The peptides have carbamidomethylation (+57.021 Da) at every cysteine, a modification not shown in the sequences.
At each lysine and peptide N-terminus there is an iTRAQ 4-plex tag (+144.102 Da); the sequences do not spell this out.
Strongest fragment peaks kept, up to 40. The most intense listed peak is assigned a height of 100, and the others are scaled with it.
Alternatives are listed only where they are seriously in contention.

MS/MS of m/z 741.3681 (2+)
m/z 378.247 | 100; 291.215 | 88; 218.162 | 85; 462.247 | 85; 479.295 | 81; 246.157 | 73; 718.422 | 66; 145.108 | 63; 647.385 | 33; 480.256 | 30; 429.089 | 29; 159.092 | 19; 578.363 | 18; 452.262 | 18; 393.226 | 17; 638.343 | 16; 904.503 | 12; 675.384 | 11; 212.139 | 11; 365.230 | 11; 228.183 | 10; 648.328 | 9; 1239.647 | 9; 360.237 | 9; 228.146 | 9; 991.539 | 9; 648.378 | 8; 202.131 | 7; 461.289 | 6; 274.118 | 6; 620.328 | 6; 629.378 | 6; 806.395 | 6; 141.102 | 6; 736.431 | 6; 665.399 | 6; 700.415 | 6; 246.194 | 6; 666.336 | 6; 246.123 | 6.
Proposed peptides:
1. TFSWAS(ph)VTSK - 99%
Mods: phosphorylation on S6; Error: +0.7 ppm; Matched intensity: 86%; Bonds covered: 8 of 9; Protein: Ras GTPase-activating protein-binding protein 1 (G3BP1, Q13283); Measured neutral mass: 1480.722 Da
Annotation: 291.215 = y1; 378.247 = y2; 479.295 = y3; 578.363 = y4; 246.157 = b1; 393.226 = b2; 480.256 = b3; 666.336 = b4; 360.237 = y2-H2O; 461.289 = y3-H2O; 647.385 = y5-H3PO4; 718.422 = y6-H3PO4; 904.503 = y7-H3PO4; 991.539 = y8-H3PO4; 462.247 = b3-H2O; 648.328 = b4-H2O; 806.395 = b6-H3PO4; 218.162 = a1; 365.230 = a2; 452.262 = a3; 638.343 = a4; 246.123 = SW-CO internal; 274.118 = SW internal; 159.092 = imm(W); 145.108 = cleaved tag

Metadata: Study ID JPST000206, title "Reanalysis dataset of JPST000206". The sample under study is from Homo sapiens. Quantitative phosphoproteomics comparing a metastatic clone of the colorectal cancer cell line HCT116 with its non-metastatic parent clone. Protease: trypsin. MS instrument: LTQ Orbitrap Velos.